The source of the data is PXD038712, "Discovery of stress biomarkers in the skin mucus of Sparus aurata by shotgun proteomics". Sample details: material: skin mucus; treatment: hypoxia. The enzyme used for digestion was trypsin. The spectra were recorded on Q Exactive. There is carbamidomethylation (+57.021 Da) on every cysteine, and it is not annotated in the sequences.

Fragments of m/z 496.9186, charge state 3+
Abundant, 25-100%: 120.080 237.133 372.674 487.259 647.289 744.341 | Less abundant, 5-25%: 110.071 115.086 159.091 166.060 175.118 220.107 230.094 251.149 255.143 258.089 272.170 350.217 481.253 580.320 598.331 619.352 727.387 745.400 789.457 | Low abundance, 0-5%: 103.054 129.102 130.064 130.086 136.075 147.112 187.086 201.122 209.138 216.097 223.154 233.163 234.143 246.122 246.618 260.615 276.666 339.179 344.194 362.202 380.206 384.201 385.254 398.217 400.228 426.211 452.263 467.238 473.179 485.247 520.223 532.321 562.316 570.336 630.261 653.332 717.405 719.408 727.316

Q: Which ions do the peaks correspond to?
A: y1 +R (175.12), y2 +P (272.17), y3 +Q (400.23), y4 +S (487.26), y5 +C (647.29), y6 +P (744.34), y6^2 (372.67), b2 +VH (237.13), b3 +L (350.22), b5 +FT (598.33), b6 +F (745.40), y2-NH3 (255.14), y5-NH3 (630.26), y6-NH3 (727.32), b5-H2O (580.32), b6-H2O (727.39), a2 (209.14), a5 (570.34), a6 (717.41), int(SQ) (216.10), int(HL-CO) (223.15), int(PC-CO) (230.09), int(HL) (251.15), int(PC) (258.09), int(LFT-H2O) (344.19), int(LFT) (362.20), int(HLF) (398.22), int(PCSQ) (473.18), immonium H (110.07), immonium F (120.08)

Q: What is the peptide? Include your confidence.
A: VHLFTFPCSQPR - 0.99

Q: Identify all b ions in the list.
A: b2, b3, b5 and b6.

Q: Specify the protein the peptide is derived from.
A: EMAP like 2 (EML2, A0A671WED7), residues 747 to 758.

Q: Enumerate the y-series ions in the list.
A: y1, y2, y3, y4, y5 and y6.